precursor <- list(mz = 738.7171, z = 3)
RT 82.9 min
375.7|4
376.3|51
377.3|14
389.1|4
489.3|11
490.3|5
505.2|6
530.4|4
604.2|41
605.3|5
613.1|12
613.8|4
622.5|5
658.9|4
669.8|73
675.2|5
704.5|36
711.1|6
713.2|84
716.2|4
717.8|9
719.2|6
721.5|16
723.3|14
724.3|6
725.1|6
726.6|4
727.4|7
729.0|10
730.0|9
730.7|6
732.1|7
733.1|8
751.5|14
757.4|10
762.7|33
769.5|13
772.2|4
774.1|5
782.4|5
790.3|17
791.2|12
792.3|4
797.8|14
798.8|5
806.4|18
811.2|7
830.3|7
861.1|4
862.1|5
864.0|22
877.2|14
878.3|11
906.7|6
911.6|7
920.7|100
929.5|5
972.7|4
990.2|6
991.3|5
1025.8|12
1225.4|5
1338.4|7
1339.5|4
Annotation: 376.3 y1, 377.3 y1 isotope, 489.3 y2, 604.2 y3, 605.3 y3 isotope, 613.1 y9++ or b9++, 669.8 b10++, 675.2 b4, 713.2 b11++, 717.8 y11-H2O++, 790.3 y5, 877.2 y6
First choice: [+229.1629]-GEC[+57.0215]VSVESFISGEDIK[+229.1629]
Assignment confidence: firm, 99%
Also possible: -
Modifications: a TMT 6/10/11-plex tag on the N-terminus, carbamidomethylation on C3 and a TMT 6/10/11-plex tag on K16
Calculated mass: 2213.1291 Da
Intensity explained: 38%
Backbone bonds with an ion: 6 of 15
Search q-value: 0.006
Protein match: Signal-induced proliferation-associated 1-like protein 1 (Sipa1l1, Q8C0T5)
Residues: 921-936
Precursor neutral mass: 2213.129 Da

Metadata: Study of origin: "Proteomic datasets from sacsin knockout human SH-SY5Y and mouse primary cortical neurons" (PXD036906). The sample comes from Mus musculus. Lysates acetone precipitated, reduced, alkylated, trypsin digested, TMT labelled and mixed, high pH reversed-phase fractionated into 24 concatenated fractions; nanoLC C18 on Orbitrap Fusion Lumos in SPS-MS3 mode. Protein cleavage by trypsin. The data were collected using CID fragmentation. Fragment tolerance: 0.5 m/z.